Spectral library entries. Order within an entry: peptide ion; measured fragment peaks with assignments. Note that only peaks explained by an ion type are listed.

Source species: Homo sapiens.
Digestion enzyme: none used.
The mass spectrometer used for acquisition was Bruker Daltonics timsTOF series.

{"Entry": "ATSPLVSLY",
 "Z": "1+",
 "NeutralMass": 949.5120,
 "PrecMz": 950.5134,
 "mz": [691.397,569.324,470.253,397.237,638.353,551.315,510.323,769.449,452.242,751.426,541.336,298.172,778.431,741.446],
 "intensity": [999,720,511,488,412,411,352,350,348,320,283,149,140,127],
 "assignment": ["y6","b6","b5","internal-SPLV","b7-H2O","b6-H2O","internal-PLVSL","b8","b5-H2O","b8-H2O","a6","internal-SPL","y7","a8"]}
Reliability: 95%

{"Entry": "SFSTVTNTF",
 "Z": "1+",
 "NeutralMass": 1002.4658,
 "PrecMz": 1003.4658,
 "mz": [986.448,623.299,504.240,605.287,838.390,820.363,405.170,465.193,522.249,482.219,665.320,719.320,985.463,423.179,464.210,564.265,494.251,581.273,737.340,682.328,406.168,317.141],
 "intensity": [999,860,854,690,677,538,536,456,393,368,275,268,245,218,207,198,187,180,155,145,136,131],
 "assignment": ["parent-NH3","b6","b5-H2O","b6-H2O","b8","b8-H2O","b4-H2O","y4-NH3","b5","y4","y6-NH3","b7-H2O","parent-H2O","b4","y4-H2O","y5-NH3","a5","y5","b7","y6","b4-H2O isotope","internal-TNT"]}
Reliability: 99%

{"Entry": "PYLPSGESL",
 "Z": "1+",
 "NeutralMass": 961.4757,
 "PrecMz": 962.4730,
 "mz": [589.278,702.362,371.150,571.266,831.381,744.350,944.467,716.354,615.306,492.219,261.121,684.351,374.198,458.183,471.251,587.313,233.122,387.183,597.296],
 "intensity": [999,270,129,111,108,101,82,48,41,27,23,23,21,19,14,14,13,12,11],
 "assignment": ["y6","y7","internal-PSGE","y6-H2O","b8","b7","parent-H2O","a7","b6","y5","b2","y7-H2O","b3","internal-PSGES","b4","a6","a2","y4-H2O","b6-H2O"]}
Reliability: 99%

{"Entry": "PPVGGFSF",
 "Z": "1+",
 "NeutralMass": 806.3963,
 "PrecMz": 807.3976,
 "mz": [710.346,527.292,555.289,408.219,400.188,253.117,692.339,458.232,514.224,333.188],
 "intensity": [999,256,237,130,86,81,80,80,76,50],
 "assignment": ["y7","a6","b6","b5","y3","y2","y7-H2O","internal-PVGGF","y5","b4-H2O"]}
Reliability: 99%